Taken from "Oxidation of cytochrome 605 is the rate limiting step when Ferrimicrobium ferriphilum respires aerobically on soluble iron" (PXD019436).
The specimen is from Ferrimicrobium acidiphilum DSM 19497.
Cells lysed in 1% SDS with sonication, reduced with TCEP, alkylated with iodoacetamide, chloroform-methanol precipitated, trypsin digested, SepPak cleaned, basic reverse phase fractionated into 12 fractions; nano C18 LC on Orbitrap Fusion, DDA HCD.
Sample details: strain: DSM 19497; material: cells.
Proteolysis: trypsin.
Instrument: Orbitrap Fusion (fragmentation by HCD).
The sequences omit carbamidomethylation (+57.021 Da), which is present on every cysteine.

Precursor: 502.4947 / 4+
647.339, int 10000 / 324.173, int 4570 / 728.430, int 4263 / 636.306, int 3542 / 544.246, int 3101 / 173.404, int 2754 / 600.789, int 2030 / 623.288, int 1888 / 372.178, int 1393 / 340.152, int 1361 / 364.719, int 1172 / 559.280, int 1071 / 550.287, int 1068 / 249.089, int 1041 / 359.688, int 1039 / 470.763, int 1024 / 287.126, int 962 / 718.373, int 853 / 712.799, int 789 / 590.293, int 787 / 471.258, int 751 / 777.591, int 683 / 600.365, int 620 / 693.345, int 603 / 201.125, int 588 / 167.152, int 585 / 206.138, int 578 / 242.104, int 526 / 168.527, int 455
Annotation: y5+ at 623.288; b6++ at 372.178; b10++ at 544.246; b11++ at 600.789; b12++ at 636.306; y6-H2O++ at 359.688
Likeliest peptide: RADREN(deam)SEGAIALSM(ox)VDR
Conf.: good
Runners-up: none close
Modifications: deamidation on N6 and oxidation on M15
Calculated monoisotopic mass: 2005.9487 Da
Error: +0.5 ppm
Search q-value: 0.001
Organism: Ferrimicrobium acidiphilum
Neutral mass: 2005.950 Da